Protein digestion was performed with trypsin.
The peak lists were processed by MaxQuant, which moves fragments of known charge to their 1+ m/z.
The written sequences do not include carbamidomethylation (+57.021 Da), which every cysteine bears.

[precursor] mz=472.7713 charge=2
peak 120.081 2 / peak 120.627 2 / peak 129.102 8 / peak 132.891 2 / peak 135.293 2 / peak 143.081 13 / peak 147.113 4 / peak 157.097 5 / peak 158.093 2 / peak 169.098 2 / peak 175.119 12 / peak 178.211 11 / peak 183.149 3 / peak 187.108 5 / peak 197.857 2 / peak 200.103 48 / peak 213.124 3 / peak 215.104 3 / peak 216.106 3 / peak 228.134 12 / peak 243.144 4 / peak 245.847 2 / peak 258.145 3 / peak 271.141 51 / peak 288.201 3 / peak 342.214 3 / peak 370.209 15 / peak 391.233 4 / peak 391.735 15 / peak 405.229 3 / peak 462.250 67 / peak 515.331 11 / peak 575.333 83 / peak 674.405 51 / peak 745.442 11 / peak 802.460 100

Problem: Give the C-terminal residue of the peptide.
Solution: Arginine, symbol R.

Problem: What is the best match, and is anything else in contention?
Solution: [Carbamyl]-VGAVLGMVR
Est. probability: 90%
Close rivals: none in contention

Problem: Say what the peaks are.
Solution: 143.081 b1 | 158.093 y1-17 | 175.119 y1 | 200.103 b2 | 228.134 internal-GAV | 243.144 a3 | 271.141 b3 | 342.214 a4 | 370.209 b4 | 405.229 y3 | 462.250 y4 | 575.333 y5 | 674.405 y6 | 745.442 y7 | 802.460 y8

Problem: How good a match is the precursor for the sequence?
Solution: The m/z should be 472.7709 in theory, so the error is +0.8 ppm.